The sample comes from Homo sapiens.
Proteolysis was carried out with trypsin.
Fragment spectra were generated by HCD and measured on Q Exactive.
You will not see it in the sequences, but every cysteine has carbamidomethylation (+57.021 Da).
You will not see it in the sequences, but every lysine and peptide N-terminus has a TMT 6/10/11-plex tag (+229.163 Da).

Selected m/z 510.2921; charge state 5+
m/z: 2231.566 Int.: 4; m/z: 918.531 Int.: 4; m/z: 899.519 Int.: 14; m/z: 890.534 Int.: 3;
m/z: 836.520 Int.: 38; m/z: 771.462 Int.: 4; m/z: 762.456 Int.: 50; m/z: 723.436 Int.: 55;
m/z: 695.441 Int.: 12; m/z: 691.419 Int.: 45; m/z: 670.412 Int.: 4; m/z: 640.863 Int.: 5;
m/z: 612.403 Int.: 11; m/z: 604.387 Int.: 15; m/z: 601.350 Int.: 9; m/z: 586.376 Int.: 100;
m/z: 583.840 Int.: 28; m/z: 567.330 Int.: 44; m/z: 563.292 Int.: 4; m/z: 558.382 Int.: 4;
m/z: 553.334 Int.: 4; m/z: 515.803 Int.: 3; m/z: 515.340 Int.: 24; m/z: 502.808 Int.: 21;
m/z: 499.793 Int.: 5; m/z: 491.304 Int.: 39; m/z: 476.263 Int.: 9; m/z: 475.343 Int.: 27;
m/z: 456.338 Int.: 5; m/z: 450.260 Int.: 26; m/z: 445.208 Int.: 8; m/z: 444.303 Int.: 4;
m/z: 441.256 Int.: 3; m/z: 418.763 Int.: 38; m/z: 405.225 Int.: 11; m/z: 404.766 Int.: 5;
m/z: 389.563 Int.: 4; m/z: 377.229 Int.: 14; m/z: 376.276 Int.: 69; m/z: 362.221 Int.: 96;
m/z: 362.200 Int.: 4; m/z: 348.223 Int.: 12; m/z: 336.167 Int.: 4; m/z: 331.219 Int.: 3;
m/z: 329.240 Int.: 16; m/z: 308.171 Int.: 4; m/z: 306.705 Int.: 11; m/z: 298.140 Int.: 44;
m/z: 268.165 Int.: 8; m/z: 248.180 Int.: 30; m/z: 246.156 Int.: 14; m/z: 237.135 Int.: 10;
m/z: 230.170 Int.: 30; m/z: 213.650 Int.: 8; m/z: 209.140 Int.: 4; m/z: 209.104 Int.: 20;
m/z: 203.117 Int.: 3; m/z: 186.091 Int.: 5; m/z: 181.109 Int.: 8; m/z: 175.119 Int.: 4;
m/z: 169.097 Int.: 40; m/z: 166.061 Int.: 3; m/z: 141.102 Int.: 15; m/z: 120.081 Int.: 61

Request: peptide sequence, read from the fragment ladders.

The precursor ion at m/z 510.2921 carries charge 5+, so its neutral mass is 2546.424 Da.

For the y series, read from the C-terminus and start from water plus a proton (19.018):
y1 376.276: +357.258 = K(+229.16)
y2 491.304: +115.028 = D
y3 604.387: +113.083 = L/I
y4 691.419: +87.032 = S
y5 762.456: +71.037 = A
y6 899.519: +137.063 = H
From the final y ion to the whole peptide (MH+): 1647.91 = an unread stretch

For the b series, read from the N-terminus and start from a proton (1.007):
b1 331.219: +330.212 = T with the terminal +229.16
b2 444.303: +113.084 = L/I
b3 515.340: +71.037 = A
b4 586.376: +71.036 = A
b5 723.436: +137.060 = H
b6 836.520: +113.084 = L/I

Given the precursor mass, the b ion at 836.520 and the y ion at 899.519 break bonds that are 812.40 apart: an unread stretch

So far the sequence reads TLAAHL<gap 812.40>HASLDK, with masses in place of the unread parts. Mass does not tell L from I, so L stands for either.

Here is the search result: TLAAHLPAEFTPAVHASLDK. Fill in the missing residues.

812.40 Da is PAEFTPAV, whose residues add up to 812.407.
Total: 2546.426 Da calculated, 2546.424 Da from the precursor.

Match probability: 0.99
Marked peaks:
- 586.376: b4+
- 362.221: b5++
- 376.276: y1+
- 120.081: imm F
- 723.436: b5+
- 762.456: y5+
- 691.419: y4+
- 567.330: b9++
- 298.140: PAE internal
- 169.097: PA internal
- 491.304: y2+
- 836.520: b6+
- 418.763: b6++
- 230.170: whole tag
- 583.840: y9++
- 450.260: y6++
- 515.340: b3+
- 502.808: b8++
- 209.104: AH internal
- 604.387: y3+
- 141.102: PA-CO internal
- 899.519: y6+
- 246.156: y2++
- 695.441: a5+
- 405.225: PAVH internal
- 237.135: VH internal
- 476.263: PAVHA internal
- 445.208: PAEF internal
- 268.165: PAV internal
- 181.109: AH-CO internal
- 640.863: b10++
- 499.793: y7++
- 389.563: y9+++
- 563.292: PAVHAS internal
- 558.382: a4+
- 209.140: VH-CO internal
- 308.171: AVH internal
- 444.303: b2+
- 331.219: b1+
- 441.256: y6-H2O++